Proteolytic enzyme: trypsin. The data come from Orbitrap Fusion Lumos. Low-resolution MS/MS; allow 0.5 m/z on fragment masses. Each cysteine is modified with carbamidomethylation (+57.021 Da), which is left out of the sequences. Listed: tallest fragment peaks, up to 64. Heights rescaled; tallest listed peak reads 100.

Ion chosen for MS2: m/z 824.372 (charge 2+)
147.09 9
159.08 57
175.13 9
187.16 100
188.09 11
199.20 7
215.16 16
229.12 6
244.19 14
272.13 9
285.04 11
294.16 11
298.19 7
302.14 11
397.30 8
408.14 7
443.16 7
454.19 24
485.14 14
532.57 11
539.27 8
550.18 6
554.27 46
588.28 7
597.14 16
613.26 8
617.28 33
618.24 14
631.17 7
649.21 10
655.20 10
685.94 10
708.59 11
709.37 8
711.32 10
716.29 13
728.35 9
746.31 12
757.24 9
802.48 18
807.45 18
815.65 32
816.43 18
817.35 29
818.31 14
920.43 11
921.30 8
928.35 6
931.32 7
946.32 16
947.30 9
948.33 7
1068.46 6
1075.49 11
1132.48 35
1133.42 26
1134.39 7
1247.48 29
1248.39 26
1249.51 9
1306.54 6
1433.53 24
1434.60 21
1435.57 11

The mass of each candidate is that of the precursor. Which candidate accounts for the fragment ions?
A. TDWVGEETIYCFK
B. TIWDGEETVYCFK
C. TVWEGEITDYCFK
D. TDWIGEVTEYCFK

Best fit: B
A count of matched b and y ions gives 6 for A, 12 for B, 9 for C and 9 for D.

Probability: 99%
Ions assigned:
147.09,y1
159.08,imm. W
187.16,a2
215.16,b2
294.16,y2
454.19,y3
617.28,y4
618.24,y4 M+1
716.29,y5
815.65,prec-18^2+
817.35,y6
818.31,y6 M+1
928.35,y7-18
946.32,y7
947.30,y7 M+1
1075.49,y8
1132.48,y9
1133.42,y9 M+1
1247.48,y10
1248.39,y10 M+1
1433.53,y11
1434.60,y11 M+1